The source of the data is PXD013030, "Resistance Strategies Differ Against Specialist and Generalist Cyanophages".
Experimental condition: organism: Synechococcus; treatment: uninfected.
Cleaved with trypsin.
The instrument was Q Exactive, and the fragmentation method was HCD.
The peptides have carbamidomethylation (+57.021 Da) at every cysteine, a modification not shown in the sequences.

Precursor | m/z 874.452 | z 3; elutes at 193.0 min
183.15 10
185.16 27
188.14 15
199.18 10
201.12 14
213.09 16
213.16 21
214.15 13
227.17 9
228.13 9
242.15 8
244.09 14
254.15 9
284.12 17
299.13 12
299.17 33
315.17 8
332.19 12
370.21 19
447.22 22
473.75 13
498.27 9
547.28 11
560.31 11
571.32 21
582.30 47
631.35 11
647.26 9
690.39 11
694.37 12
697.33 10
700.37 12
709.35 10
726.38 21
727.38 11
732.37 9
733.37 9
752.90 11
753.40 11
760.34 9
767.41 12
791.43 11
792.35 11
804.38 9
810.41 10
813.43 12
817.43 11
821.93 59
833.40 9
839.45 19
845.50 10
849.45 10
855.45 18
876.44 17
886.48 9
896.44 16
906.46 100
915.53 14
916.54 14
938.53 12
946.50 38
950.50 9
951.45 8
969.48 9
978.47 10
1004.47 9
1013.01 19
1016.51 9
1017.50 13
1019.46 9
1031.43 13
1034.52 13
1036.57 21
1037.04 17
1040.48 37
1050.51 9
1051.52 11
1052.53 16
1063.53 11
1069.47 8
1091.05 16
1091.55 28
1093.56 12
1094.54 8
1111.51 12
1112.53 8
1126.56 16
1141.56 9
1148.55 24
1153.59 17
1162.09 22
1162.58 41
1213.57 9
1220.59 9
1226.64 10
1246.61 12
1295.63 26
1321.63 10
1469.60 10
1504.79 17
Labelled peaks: y(6) (694.37); y(8) +PD (906.46); y(9) +Q (1034.52); y(10) +N (1148.55); y(11) +F (1295.63); b(2) +VI (213.16); b(8) (726.38); b(9) +I (839.45); b(10) +V (938.53); b(14) (1226.64); y(9)-18 (1016.51); y(9)-17 (1017.50); y(16)-17^2 (833.40); b(8)-17 (709.35); a(2) (185.16); int(NAI) (299.17); int(ANAI) (370.21); int(PDYAEA) (647.26)
Call: VIEAGANAIVSGSGVFNQPDYAEAIK with an M+1 precursor, 0.90
Modified residues: none; Monoisotopic mass: 2619.3180 Da; Intensity explained: 25%; Precursor neutral mass: 2620.334 Da (M+1 peak)